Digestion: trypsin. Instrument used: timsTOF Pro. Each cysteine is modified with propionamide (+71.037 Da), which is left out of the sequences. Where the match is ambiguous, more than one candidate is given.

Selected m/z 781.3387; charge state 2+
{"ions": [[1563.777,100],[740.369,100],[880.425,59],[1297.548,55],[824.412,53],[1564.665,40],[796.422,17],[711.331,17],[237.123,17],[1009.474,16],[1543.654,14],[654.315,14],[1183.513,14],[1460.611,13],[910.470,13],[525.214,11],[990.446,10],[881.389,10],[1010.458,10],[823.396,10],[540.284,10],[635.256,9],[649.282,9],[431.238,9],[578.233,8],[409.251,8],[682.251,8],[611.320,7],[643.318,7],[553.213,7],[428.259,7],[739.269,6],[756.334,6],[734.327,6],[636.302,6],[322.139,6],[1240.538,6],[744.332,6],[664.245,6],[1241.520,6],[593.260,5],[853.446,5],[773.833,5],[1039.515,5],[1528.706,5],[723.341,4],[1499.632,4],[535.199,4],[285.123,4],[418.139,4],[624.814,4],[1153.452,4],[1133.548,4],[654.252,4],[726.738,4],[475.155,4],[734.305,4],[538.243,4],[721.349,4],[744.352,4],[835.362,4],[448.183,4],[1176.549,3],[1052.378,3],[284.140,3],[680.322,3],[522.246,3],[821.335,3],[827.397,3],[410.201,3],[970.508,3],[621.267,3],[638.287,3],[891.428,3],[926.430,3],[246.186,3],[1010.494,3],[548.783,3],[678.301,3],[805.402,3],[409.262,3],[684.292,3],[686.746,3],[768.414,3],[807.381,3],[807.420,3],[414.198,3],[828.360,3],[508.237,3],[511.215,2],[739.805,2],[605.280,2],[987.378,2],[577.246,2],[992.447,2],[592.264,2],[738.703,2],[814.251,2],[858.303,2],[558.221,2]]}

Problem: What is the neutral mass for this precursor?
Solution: The neutral mass is 1560.663 Da, from (m/z − 1.00728) × 2.

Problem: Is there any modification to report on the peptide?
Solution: Nope.

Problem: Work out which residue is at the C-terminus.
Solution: Lysine, written K.

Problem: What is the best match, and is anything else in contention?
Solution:
1) TYGGCEGPDAMYVK (99%)

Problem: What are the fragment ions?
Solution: 246.186 y2 +VK, 409.251 y3 +Y, 540.284 y4 +M, 611.320 y5 +A, 823.396 y7 +PD, 880.425 y8 +G, 1009.474 y9 +E, 1183.513 y10 +C, 592.264 y10^2, 1240.538 y11 +G, 1297.548 y12 +G, 649.282 y12^2, 1460.611 y13 +Y, 322.139 b3 +TYG, 553.213 b5 +GC, 682.251 b6 +E, 739.269 b7 +G, 1153.452 b11, 805.402 y7-H2O, 992.447 y9-NH3, 535.199 b5-H2O, 664.245 b6-H2O, 237.123 a2, 525.214 a5, 654.252 a6, 418.139 internal-GGCE, 578.233 internal-PDAMY

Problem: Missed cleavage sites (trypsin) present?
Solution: There are none.

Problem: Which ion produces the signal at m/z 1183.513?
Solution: The annotation at m/z 1183.513 is y10, which stands for the last 10 residues (CEGPDAMYVK), charge 1+.

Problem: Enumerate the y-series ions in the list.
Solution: y2, y3, y4, y5, y7, y8, y9, y10, y11, y12 and y13.

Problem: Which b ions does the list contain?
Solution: b3, b5, b6, b7 and b11.